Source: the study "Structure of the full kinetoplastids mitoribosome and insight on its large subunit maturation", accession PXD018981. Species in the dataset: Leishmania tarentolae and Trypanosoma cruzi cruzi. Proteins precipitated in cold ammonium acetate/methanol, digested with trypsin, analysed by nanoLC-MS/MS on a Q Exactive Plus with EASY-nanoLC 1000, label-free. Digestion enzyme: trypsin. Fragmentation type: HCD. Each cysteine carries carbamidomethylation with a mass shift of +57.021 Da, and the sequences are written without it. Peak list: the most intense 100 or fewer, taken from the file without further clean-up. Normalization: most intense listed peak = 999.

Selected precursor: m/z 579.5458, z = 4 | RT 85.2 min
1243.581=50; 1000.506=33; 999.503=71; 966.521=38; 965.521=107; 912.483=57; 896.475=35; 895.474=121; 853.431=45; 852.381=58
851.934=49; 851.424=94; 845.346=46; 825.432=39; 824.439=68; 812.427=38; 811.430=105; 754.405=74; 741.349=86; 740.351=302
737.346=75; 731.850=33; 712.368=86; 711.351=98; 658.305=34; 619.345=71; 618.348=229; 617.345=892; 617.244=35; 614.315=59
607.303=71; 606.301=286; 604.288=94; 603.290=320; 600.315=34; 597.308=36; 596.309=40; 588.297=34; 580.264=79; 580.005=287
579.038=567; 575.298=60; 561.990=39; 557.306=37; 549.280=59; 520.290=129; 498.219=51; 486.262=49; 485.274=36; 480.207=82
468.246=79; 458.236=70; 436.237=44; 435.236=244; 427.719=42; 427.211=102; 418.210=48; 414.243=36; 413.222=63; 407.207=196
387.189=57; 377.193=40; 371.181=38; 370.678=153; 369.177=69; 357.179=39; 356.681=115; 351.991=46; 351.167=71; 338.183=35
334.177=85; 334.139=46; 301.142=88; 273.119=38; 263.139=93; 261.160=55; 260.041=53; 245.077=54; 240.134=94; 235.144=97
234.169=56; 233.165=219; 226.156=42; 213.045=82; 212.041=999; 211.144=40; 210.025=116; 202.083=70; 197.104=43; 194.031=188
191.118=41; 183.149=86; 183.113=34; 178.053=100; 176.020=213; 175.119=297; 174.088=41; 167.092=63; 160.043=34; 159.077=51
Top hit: EKEVQPGVNRVVQDMGNPYR (confidence 99%)
Modifications: none | Protein match: Uncharacterized protein (LtaPh_3026500, A0A640KMQ3) | Residues: 468-487 | Observed mass: 2314.154 Da | Residues whose order the peaks leave open: E1-E3, P6-D14
Ions assigned: 175.119 y1 | 240.134 b2-H2O | 338.183 y2 | 369.177 y6^2 | 387.189 b3 | 418.210 y3-NH3 | 435.236 y3 | 436.237 y3 iso1 | 468.246 b4-H2O | 486.262 b4 | 549.280 y4 | 596.309 b5-H2O | 606.301 y5 | 607.303 y5 iso1 | 614.315 b5 | 737.346 y6 | 851.424 y15^2
Probably co-isolated: GRYPEHLFADESTGHPIMTR [z=4] - 377.193 b3 | 407.207 y3 | 520.290 y4 | 603.290 b5 | 617.345 y5 | 740.351 b6 | 754.405 y6 | 811.430 y7 | 853.431 b7 | 999.503 y9 | 1000.506 b8 | 1243.581 y11